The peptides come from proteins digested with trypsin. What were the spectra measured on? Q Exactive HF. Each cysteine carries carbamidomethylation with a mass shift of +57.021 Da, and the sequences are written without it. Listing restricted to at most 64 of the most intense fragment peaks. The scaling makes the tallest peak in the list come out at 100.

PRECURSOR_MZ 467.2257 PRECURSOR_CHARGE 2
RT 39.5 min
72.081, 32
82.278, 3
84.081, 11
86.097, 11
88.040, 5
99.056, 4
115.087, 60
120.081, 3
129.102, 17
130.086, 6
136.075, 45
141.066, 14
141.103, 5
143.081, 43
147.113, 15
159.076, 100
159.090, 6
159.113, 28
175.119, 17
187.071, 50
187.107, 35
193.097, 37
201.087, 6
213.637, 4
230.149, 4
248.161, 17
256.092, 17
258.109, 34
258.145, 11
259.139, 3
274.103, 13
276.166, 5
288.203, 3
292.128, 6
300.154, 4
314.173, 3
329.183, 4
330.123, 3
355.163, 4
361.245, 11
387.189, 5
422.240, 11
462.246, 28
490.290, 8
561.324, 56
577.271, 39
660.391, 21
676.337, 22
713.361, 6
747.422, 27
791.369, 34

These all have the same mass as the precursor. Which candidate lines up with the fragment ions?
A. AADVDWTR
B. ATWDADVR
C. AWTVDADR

A.

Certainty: 0.99
Ions assigned: [(115.087, "a2"), (143.081, "b2"), (577.271, "y4"), (791.369, "y6"), (258.109, "b3"), (72.081, "Imm-V"), (462.246, "y3"), (676.337, "y5"), (175.119, "y1"), (159.090, "Imm-W"), (276.166, "y2"), (88.040, "Imm-D"), (259.139, "y2-NH3")]
Probably co-isolated: DASVAELTK (2+), giving y1 147.113, b2 187.071, y2 248.161, b3 274.103, y3 361.245, y4 490.290, y5 561.324, y6 660.391, y7 747.422